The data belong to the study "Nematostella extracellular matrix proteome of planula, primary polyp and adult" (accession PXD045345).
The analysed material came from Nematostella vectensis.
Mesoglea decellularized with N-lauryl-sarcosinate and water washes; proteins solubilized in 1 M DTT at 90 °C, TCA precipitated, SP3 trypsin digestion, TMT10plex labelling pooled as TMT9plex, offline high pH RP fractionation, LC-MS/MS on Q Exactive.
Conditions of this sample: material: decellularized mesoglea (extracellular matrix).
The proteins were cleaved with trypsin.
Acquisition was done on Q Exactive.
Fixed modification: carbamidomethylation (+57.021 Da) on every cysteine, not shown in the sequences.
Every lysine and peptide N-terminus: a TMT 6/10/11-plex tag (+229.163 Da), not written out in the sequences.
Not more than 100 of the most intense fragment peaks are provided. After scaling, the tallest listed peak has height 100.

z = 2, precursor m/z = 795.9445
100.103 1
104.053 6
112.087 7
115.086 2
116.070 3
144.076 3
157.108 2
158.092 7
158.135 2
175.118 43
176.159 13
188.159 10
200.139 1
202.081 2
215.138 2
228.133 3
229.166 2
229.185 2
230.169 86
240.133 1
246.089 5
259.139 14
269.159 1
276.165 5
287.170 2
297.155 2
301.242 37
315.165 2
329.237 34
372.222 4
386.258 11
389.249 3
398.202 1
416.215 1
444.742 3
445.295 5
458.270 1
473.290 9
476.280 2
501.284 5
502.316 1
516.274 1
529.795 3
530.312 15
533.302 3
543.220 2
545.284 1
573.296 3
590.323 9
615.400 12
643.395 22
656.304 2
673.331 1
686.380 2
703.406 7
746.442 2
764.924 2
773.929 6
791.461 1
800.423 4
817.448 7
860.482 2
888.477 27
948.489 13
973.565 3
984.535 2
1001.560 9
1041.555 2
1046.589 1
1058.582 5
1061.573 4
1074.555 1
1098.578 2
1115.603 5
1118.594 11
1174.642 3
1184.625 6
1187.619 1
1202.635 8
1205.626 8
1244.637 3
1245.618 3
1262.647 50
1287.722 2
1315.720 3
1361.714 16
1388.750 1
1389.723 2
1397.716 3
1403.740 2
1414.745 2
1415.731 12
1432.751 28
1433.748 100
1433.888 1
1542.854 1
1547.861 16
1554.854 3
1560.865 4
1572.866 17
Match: VGSGIMNLGGSLTR
Match probability: 0.99
Molecular formula: C64[13C]4H120N19[15N]O21S; Precursor error: -1.1 ppm; Share of listed intensity explained: 66%; Bonds covered: 13 of 13; Neutral mass: 1589.874 Da; Residues whose order the peaks leave open: none
Peak annotations:
mz,ion
104.053,Imm-M
112.087,Imm-R-NH3
157.108,y_1-H2O
158.092,y_1-NH3
175.118,y_1
200.139,NL-CO internal
202.081,GSG internal
215.138,LT internal
228.133,NL internal
230.169,whole tag
246.089,MN internal
259.139,y_2-NH3
276.165,y_2
301.242,a_1
315.165,GSGI internal
329.237,b_1
372.222,y_3-NH3
386.258,b_2
389.249,y_3
445.295,a_3
458.270,y_4-H2O
473.290,b_3
476.280,y_4
502.316,a_4
516.274,y_5-NH3
530.312,b_4
533.302,y_5
573.296,y_6-NH3
590.323,y_6
615.400,a_5
643.395,b_5
686.380,y_7-NH3
703.406,y_7
800.423,y_8-NH3
817.448,y_8
860.482,a_7
888.477,b_7
948.489,y_9
973.565,a_8
984.535,b_8-NH3
1001.560,b_8
1041.555,b_9-NH3
1058.582,b_9
1061.573,y_10
1098.578,b_10-NH3
1115.603,b_10
1118.594,y_11
1174.642,a_11
1184.625,b_11-H2O
1187.619,y_12-H2O
1202.635,b_11
1205.626,y_12
1244.637,y_13-H2O
1245.618,y_13-NH3
1262.647,y_13
1287.722,a_12
1315.720,b_12